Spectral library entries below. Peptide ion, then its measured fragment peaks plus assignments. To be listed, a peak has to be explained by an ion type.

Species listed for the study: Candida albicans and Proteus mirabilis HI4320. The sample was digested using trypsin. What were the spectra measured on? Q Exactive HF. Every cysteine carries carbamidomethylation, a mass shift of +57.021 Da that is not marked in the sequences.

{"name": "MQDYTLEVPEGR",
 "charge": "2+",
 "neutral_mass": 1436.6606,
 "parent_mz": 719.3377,
 "mzs": [136.076,158.092,175.119,187.144,197.127,199.107,215.114,215.138,227.102,232.140,243.080,243.135,244.093,247.108,251.103,260.106,265.116,279.098,284.123,344.182,358.107,361.186,362.135,375.133,380.146,407.155,441.208,458.235,507.246,540.277,557.303,668.332,686.344,799.429,900.473,1063.538,1178.568,1289.602],
 "intensities": [394,100,256,85,39,74,40,63,187,650,248,47,534,43,109,364,46,81,47,42,134,37,138,573,119,54,446,1000,39,46,776,55,510,474,561,308,529,67],
 "assignment": ["immonium Y","y1-NH3","y1","internal TL-CO","internal VP","internal PE-CO","y2-NH3","internal TL","internal PE","y2","b2-NH3","internal LE","internal QD","internal YT-H2O","internal DY-CO","b2","internal YT","internal DY","internal PEG","internal TLE","b3-NH3","y3","internal DYT-H2O","b3","internal DYT","internal QDY","y4-NH3","y4","internal YTLE","y5-NH3","y5","y6-H2O","y6","y7","y8","y9","y10","y11-NH3"]}
Confidence: firm